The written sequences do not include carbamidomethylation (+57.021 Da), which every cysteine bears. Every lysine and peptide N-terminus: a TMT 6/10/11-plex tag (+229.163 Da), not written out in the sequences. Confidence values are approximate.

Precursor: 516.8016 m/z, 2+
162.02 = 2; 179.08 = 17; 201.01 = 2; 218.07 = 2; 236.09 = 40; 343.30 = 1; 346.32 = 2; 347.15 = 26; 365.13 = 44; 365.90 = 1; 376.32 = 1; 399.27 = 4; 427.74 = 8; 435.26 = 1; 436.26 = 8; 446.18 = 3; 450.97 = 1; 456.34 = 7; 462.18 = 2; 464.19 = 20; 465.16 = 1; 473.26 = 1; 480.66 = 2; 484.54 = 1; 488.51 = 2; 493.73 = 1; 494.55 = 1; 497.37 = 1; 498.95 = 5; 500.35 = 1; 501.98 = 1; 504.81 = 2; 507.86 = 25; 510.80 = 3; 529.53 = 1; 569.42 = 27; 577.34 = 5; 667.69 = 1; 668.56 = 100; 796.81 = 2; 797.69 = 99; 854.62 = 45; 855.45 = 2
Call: LIIVEGC 99%
PTMs: only the fixed ones
Calculated mass: 1031.5888 Da
Precursor mass error: -0.2 ppm
Explained intensity: 88%
Bond coverage: 5 of 6
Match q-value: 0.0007
Precursor neutral mass: 1031.589 Da
Specificity: one end was not made by the enzyme
Identified fragments:
668.56 b4
797.69 b5
854.62 b6
365.13 y3
236.09 y2
569.42 b3
347.15 y3-H2O
507.86 p-H2O++
464.19 y4
179.08 y1
456.34 b2
577.34 y5
446.18 y4-H2O
855.45 b6 iso1
465.16 y4 iso1

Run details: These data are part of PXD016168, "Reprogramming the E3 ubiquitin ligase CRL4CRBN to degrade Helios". Material from Homo sapiens was analysed. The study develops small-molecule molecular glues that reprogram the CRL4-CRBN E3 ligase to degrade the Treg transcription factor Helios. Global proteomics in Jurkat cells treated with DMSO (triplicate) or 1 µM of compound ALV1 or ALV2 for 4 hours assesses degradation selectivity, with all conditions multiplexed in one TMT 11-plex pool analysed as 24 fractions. Sample conditions: run type: fraction series; strain: Jurkat; material: cells; health: T-cell acute lymphoblastic leukemia cell line; time: 4 hours; tmt channels: vehicle (DMSO) x3, ALV1 1 µM, ALV2 1 µM; fraction: 13. Enzyme used for proteolysis: trypsin. How were the spectra acquired? On Orbitrap Fusion Lumos, using CID. Fragments were measured at unit resolution, so match them within 0.5 m/z.